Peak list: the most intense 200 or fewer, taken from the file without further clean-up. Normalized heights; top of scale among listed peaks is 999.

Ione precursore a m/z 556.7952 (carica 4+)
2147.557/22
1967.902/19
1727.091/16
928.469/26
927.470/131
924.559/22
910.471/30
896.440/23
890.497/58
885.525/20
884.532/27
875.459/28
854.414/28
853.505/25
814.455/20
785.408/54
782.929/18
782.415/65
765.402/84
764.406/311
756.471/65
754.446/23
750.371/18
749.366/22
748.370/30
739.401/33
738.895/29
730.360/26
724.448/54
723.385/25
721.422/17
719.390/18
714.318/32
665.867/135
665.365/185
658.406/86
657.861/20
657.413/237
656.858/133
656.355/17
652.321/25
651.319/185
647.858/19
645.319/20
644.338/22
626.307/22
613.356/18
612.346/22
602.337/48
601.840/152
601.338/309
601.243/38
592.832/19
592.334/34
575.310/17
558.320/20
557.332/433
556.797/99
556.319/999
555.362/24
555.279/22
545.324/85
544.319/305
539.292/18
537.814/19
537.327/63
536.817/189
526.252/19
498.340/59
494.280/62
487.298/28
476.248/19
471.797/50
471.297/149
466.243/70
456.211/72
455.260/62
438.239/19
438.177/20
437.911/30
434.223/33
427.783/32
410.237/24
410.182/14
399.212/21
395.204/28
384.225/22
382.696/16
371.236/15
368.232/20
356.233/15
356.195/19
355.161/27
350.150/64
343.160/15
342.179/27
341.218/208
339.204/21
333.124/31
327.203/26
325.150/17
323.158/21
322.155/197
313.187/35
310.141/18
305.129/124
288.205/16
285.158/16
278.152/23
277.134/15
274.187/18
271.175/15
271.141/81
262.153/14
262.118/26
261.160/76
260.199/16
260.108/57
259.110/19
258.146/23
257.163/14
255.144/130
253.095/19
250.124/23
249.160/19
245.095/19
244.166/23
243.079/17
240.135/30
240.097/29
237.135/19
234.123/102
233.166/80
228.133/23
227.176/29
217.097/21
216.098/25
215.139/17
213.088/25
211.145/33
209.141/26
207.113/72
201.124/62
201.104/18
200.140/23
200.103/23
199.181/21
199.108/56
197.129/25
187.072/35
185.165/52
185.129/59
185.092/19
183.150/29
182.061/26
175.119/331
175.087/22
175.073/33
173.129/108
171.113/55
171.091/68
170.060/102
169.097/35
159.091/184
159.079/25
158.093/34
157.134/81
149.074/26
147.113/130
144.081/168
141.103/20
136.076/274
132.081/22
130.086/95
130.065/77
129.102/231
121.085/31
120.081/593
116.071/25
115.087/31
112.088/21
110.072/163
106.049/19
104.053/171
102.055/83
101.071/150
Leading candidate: KKGEMSSFQEMSLSRPILR, almost certain, 99%
PTMs: none
Precursor mass error: +0.6 ppm
Explained intensity: 29%
Cleavages seen: 12 of 18
Protein: ATP-dependent RNA helicase drs1 (drh-11, P0C2N8)
Residues: 288-306
Measured neutral mass: 2223.152 Da
Ions assigned:
101.071	immonium Q
102.055	immonium E
104.053	immonium M
112.088	immonium R-NH3
120.081	immonium F
121.085	immonium F isotope
129.102	b2 2+
158.093	y1-NH3
175.119	y1
250.124	b7 3+
271.175	y2-NH3
288.205	y2
371.236	y6 2+
427.783	y7 2+
471.297	y8 2+
471.797	y8 2+ isotope
498.340	y4
536.817	y9 2+
556.797	precursor 4+
592.334	y10-H2O 2+
592.832	y10-H2O 2+ isotope
601.338	y10 2+
601.840	y10 2+ isotope
602.337	y10 2+ 2nd isotope
656.355	y11-H2O 2+
656.858	y11-NH3 2+
665.365	y11 2+
665.867	y11 2+ isotope
724.448	y6-NH3
730.360	b7-H2O
738.895	y12 2+
739.401	y12 2+ isotope
748.370	b7
782.415	y13 2+
924.559	y8-NH3

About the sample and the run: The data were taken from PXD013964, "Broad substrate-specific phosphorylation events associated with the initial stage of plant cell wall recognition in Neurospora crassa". Derived from Neurospora crassa. Sample details: strain: FGSC 2489; genotype: wild type; medium: Vogel's salts, pre-grown on 2% sucrose; treatment: glucomannodextrins; dose: 2 mM; time: 2 minute. The digest was prepared with trypsin. Data acquired on Q Exactive.